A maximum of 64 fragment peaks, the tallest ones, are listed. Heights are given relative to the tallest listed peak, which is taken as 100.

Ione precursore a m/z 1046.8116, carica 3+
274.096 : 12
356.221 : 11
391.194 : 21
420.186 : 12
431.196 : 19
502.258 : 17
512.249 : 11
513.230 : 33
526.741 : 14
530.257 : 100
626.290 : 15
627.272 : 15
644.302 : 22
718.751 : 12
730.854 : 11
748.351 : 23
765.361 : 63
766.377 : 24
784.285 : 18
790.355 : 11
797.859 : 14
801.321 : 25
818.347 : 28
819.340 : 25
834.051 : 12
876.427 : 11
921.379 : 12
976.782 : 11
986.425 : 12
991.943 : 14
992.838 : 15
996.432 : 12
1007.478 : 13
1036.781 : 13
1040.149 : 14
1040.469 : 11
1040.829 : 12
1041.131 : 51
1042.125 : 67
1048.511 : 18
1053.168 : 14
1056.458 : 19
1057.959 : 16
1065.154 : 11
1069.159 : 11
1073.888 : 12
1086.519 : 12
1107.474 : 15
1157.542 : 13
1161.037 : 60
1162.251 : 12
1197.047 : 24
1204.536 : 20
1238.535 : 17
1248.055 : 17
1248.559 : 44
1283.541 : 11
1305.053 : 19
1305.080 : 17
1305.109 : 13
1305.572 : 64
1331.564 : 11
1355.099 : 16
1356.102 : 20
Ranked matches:
#1 TNTNVNC(+71.04)PIEC(+71.04)FMPLDVQADREDSRE (fairly confident, 90%)
Modified residues: propionamide on C7 and propionamide on C11
Elemental formula: C128H204N38O48S3
Theoretical neutral mass: 3137.3852 Da
Error: +8.8 ppm
Intensity explained: 44%
Bond coverage: 9 of 25
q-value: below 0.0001
Species: Homo sapiens
Measured neutral mass: 3137.413 Da
Fragment matches: 391.194 = y3, 431.196 = b4, 512.249 = b5-H2O, 513.230 = b5-NH3, 530.257 = b5, 626.290 = b6-H2O, 627.272 = b6-NH3, 644.302 = b6, 765.361 = y13^2, 790.355 = a7, 801.321 = b7-NH3, 818.347 = b7, 1041.131 = precursor-NH3^3, 1157.542 = b10, 1161.037 = y19^2, 1204.536 = y10, 1248.055 = y20^2, 1248.559 = y20^2 isotope, 1305.080 = y21^2, 1331.564 = b11

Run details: The analysed material came from Homo sapiens. Sample details: material: cerebral cortex; clinical group: Alzheimer disease; extract: sarkosyl-insoluble fraction. Protein digestion was performed with trypsin. Spectra were acquired on timsTOF Pro.